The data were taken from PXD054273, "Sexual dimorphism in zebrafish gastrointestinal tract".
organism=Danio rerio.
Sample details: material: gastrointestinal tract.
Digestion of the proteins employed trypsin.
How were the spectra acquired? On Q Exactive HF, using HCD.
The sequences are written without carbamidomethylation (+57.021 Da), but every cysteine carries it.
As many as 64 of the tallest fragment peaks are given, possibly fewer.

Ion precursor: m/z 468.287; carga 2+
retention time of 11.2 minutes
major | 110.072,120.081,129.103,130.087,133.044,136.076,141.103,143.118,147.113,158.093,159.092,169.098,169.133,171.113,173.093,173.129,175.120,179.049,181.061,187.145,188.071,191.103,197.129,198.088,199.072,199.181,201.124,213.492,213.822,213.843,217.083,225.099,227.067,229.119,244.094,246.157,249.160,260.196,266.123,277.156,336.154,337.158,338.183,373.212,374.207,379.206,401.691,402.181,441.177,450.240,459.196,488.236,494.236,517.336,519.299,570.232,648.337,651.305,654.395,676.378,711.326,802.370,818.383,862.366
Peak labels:
ion	m/z
y1	147.113
y2	260.196
y5	517.336
y6	654.395
b2	169.098
b7	676.378
y1-18	129.103
y1-17	130.087
a2	141.103
imm(H)	110.072
Possible identities: {"PALHSAVIK": "medium, 75%"}
Observed mass: 934.559 Da